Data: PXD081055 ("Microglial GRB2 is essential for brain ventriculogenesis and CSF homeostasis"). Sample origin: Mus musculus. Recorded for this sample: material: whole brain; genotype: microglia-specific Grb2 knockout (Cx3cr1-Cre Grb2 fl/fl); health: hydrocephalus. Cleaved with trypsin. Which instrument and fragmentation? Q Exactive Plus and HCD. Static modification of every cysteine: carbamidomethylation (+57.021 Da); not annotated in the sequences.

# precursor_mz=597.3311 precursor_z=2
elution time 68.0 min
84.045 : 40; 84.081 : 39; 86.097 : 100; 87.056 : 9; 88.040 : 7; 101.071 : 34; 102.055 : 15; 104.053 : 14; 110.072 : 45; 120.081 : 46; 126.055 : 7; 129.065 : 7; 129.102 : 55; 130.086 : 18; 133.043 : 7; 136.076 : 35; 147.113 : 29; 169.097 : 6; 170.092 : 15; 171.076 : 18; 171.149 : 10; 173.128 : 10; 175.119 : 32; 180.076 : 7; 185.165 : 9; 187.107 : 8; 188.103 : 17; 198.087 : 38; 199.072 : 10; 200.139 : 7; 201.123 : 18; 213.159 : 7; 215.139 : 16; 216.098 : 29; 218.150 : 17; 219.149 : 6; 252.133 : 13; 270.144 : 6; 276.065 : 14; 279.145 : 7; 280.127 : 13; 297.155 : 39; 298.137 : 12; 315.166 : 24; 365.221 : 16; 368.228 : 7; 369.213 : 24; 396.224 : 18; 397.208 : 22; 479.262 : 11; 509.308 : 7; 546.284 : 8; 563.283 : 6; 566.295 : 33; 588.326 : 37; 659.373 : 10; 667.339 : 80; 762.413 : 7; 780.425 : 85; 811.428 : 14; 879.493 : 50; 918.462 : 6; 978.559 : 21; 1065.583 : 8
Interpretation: QSVVLTSNFAK
Certainty: very high, 99%
Alternative assignments: none found
PTMs: none
Formula: C53H88N14O17
Error: +2.1 ppm
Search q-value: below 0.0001
Observed mass: 1192.648 Da
Order taken from the database: Q1-S2
Interpreted peaks:
  86.097 immonium L/I
  780.425 y(7)
  667.339 y(6)
  129.102 y(1)-H2O
  879.493 y(8)
  120.081 immonium F
  84.045 immonium Q-NH3
  297.155 b(3)-H2O
  84.081 immonium K-NH3
  198.087 b(2)-H2O
  588.326 parent-H2O++
  101.071 a(1)
  566.295 y(5)
  216.098 b(2)
  147.113 y(1)
  315.166 b(3)
  397.208 b(4)-NH3
  978.559 y(9)
  130.086 y(1)-NH3
  201.123 y(2)-NH3
  396.224 b(4)-H2O
  218.150 y(2)
  188.103 a(2)
  365.221 y(3)
  215.139 int LT
  811.428 b(8)-H2O
  298.137 b(3)-NH3
  479.262 y(4)
  199.072 b(2)-NH3
  185.165 int VL-CO
  87.056 immonium N
  187.107 int SV
  509.308 b(5)-H2O
  213.159 int VL
  762.413 y(7)-H2O
  200.139 y(2)-H2O
  169.097 int SV-H2O